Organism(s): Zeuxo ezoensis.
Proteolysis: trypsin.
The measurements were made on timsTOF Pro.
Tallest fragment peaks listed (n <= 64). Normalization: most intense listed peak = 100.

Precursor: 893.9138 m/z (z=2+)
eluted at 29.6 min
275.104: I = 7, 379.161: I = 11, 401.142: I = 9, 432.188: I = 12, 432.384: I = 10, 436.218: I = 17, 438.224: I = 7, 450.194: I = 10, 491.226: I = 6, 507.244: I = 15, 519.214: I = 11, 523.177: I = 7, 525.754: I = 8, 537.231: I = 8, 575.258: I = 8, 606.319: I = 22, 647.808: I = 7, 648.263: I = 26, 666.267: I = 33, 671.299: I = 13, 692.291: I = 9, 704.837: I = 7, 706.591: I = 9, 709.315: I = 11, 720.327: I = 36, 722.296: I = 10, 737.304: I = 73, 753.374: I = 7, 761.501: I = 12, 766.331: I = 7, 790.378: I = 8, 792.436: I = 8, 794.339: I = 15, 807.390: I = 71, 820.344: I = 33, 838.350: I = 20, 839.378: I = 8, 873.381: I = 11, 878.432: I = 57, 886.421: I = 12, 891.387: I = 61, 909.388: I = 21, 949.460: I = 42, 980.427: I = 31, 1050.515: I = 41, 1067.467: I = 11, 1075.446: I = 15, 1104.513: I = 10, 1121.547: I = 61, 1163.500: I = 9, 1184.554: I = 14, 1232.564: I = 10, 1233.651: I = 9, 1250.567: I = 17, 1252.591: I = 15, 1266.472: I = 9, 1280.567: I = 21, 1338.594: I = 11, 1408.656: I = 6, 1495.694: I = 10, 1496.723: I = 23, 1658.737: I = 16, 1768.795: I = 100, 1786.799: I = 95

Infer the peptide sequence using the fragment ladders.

The precursor appears at m/z 893.9138 with charge 2+; its neutral mass is 1785.813 Da.

y series (read from the C-terminus; start 19.018, water plus a proton):
y 436.218: +417.200 = a gap (residues unknown)
y 507.244: +71.026 = A
y 606.319: +99.075 = V
y 807.390: +201.071 = a gap, perhaps N + S
y 878.432: +71.042 = A
y 949.460: +71.028 = A
y 1050.515: +101.055 = T
y 1121.547: +71.032 = A
y 1408.656: +287.109 = a gap, perhaps T + W
y 1495.694: +87.038 = S
Taking the last y ion from MH+ leaves 291.13 = a gap, perhaps Q + Y

b ions: N-terminus first, starting mass one proton (1.007):
b 379.161: +378.154 = a gap (residues unknown)
b 450.194: +71.033 = A
b 537.231: +87.037 = S
b 666.267: +129.036 = E
b 737.304: +71.037 = A
b 838.350: +101.046 = T
b 909.388: +71.038 = A
b 980.427: +71.039 = A
b 1067.467: +87.040 = S
b 1280.567: +213.100 = a gap, perhaps N + V

Between the cleavages of b 1067.467 and y 606.319, by the precursor mass: 114.04 = N

What the steps support is <gap 291.13>SASEATAASNVA<gap 417.200>; they leave the rest open.

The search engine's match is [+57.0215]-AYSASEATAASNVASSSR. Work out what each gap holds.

[+57.0215]-AY accounts for the 291.13 gap (calc. 291.122).
SSSR accounts for the 417.200 gap (calc. 417.197).
Total: 1785.813 Da calculated, 1785.813 Da from the precursor.

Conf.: probable
Interpreted peaks: 379.161 = b3; 432.188 = b4-H2O; 436.218 = y4; 450.194 = b4; 507.244 = y5; 519.214 = b5-H2O; 525.754 = y11²⁺; 537.231 = b5; 606.319 = y6; 648.263 = b6-H2O; 666.267 = b6; 704.837 = y15²⁺; 709.315 = a7; 737.304 = b7; 790.378 = y8-NH3; 807.390 = y8; 820.344 = b8-H2O; 838.350 = b8; 878.432 = y9; 891.387 = b9-H2O; 909.388 = b9; 949.460 = y10; 980.427 = b10; 1050.515 = y11; 1067.467 = b11; 1104.513 = y12-NH3; 1121.547 = y12; 1163.500 = b12-H2O; 1232.564 = y13-H2O; 1250.567 = y13; 1280.567 = b13; 1408.656 = y15; 1495.694 = y16; 1658.737 = y17; 1786.799 = precursor